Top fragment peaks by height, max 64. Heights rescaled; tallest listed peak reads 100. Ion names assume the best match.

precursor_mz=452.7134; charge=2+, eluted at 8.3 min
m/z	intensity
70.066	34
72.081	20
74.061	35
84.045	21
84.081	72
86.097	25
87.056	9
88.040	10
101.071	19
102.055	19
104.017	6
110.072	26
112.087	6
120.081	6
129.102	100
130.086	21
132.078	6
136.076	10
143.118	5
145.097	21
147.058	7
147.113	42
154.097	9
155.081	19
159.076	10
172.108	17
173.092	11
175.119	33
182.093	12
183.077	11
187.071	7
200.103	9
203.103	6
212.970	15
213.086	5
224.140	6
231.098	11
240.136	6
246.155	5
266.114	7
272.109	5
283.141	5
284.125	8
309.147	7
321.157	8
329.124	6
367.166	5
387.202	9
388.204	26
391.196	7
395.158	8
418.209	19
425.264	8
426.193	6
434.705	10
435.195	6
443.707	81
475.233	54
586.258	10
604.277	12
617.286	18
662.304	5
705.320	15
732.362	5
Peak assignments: 147.113 is y1 +K | 321.157 is y2 +C[+71.0371] | 418.209 is y3 +P | 475.233 is y4 +G | 604.277 is y5 +E | 705.320 is y6 +T | 200.103 is b2 +QA | 129.102 is y1-H2O | 130.086 is y1-NH3 | 586.258 is y5-H2O | 182.093 is b2-H2O | 183.077 is b2-NH3 | 283.141 is b3-H2O | 284.125 is b3-NH3 | 101.071 is a1 | 172.108 is a2 | 443.707 is parent-H2O 2+ | 329.124 is int GPC[+71.0371] | 70.066 is immonium P | 74.061 is immonium T | 84.045 is immonium E-H2O | 84.081 is immonium K-NH3 | 102.055 is immonium E
First choice: QATEGPC[+71.0371]K
P(correct): 99%
Formula: C36H61N11O14S
Monoisotopic mass: 903.4120 Da
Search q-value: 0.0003
Protein's organism: Bos taurus
Order taken from the database: Q1-A2

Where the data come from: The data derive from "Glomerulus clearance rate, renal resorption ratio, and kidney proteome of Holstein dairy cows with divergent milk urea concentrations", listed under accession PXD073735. Origin (species): Bos taurus. Sample details: strain: German Holstein; material: kidney cortex and medulla; medium: total mixed ration, 15% crude protein. Digestion was done with trypsin. Run on Q Exactive HF.